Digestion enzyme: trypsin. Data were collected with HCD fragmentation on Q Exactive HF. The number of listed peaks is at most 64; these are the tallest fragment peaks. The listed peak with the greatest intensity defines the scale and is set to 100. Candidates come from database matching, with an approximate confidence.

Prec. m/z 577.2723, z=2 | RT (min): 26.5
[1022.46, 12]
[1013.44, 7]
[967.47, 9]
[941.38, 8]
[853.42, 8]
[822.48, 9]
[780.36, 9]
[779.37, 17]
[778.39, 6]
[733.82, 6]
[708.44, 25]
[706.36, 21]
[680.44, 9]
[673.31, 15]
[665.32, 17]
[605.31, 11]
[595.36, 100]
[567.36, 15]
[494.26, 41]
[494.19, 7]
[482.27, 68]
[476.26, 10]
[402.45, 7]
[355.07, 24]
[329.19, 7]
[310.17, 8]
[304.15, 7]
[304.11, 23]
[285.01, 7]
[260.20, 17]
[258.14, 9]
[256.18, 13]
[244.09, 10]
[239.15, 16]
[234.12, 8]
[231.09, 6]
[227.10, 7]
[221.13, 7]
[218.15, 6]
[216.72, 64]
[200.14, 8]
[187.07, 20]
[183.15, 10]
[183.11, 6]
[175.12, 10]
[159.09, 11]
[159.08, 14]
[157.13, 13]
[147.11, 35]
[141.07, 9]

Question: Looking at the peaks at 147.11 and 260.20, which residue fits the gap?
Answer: The spacing comes out at 113.09. That corresponds to leucine or isoleucine (L/I), residue mass 113.08.

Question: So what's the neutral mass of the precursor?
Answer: The neutral mass is 1152.530 Da, from (m/z − 1.00728) × 2.

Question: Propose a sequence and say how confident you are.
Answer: GENFTETDIK
How sure: 99%
Competing matches: nothing close

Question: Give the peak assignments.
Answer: 147.11 is y1, 159.08 is a2, 187.07 is b2, 260.20 is y2, 476.26 is y4, 605.31 is y5, 706.36 is y6, 853.42 is y7, 967.47 is y8
Likely interfering peptide: VRPEIINENGNPSYK, charge 3, m/z 577.30; its peaks: 256.18 is b2, 310.17 is y2, 482.27 is b4, 494.26 is y4, 595.36 is b5, 665.32 is y6, 708.44 is b6, 779.37 is y7, 822.48 is b7